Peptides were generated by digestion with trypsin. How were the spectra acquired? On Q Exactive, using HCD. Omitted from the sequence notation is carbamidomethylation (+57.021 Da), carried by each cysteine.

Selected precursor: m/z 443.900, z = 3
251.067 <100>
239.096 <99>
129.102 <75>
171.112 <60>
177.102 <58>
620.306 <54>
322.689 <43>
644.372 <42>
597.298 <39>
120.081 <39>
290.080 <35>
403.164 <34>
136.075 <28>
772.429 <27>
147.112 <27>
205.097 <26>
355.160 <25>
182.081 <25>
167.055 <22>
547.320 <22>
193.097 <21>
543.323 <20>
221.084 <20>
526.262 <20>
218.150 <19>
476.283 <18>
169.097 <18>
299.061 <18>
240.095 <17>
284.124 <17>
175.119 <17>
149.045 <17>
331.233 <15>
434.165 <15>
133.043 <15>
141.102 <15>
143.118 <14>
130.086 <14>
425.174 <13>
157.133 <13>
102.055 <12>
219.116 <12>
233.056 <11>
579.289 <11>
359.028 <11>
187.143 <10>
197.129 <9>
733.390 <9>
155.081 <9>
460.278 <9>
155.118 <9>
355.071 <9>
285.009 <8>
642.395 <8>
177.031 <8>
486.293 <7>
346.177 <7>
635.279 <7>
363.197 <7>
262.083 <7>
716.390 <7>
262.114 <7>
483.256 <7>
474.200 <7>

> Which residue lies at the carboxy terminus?
Lysine, K.

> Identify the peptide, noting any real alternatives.
GGKPGEAICELAK
Confidence: 0.99

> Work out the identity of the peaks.
ion	m/z
Imm-E	102.055
y1-H2O	129.102
y1-NH3	130.086
Imm-C(cam)	133.043
y1	147.112
y2	218.150
y3	331.233
y4	460.278
b6	526.262
b7-H2O	579.289
b7	597.298
y5	620.306
y6	733.390

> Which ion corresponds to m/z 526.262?
It is b6 at m/z 526.262: the first 6 residues (GGKPGE), charge 1+.

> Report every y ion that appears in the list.
y1, y2, y3, y4, y5 and y6.

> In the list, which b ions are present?
b6 and b7.